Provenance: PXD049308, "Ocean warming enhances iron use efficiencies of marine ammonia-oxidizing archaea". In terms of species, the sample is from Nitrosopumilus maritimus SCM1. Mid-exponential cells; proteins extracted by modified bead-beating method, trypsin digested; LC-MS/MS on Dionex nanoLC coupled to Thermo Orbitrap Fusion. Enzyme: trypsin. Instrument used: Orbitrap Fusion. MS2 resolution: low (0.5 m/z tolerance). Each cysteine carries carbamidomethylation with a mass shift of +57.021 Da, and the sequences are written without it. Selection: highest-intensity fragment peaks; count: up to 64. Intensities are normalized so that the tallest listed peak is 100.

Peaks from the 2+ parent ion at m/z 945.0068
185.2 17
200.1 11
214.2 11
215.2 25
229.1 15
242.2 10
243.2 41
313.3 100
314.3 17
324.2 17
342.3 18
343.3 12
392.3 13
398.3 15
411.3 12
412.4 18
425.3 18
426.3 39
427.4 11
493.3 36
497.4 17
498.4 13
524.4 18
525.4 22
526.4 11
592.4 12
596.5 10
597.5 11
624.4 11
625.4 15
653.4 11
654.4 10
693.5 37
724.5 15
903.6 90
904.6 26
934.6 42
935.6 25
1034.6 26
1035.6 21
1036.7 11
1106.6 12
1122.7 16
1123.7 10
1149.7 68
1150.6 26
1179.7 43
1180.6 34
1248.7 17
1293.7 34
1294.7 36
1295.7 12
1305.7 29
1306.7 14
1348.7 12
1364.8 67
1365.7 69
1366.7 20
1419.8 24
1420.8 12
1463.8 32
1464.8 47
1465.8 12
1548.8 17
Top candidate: LAQIVANGSTPLAEVYDK (very high, 99%)
Elemental formula: C84H137N21O28
Error: +2.6 ppm
Intensity explained: 52%
Backbone bonds with an ion: 12 of 17
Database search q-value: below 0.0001
Observed mass: 1887.999 Da
Peak labels: 185.2 b2+; 313.3 b3+; 398.3 a4+; 425.3 y3+; 426.3 b4+; 427.4 b4+ iso1; 497.4 a5+; 524.4 y4+; 525.4 b5+; 596.5 b6+; 653.4 y5+; 693.5 b7-NH3+; 724.5 y6+; 934.6 y8+; 935.6 y8+ iso1; 1034.6 b11-H2O+; 1122.7 y10+; 1123.7 y10+ iso1; 1179.7 y11+; 1180.6 y11+ iso1; 1293.7 y12+; 1348.7 b14-NH3+; 1364.8 y13+; 1365.7 b14+; 1366.7 b14+ iso1; 1463.8 y14+; 1464.8 b15+; 1465.8 b15+ iso1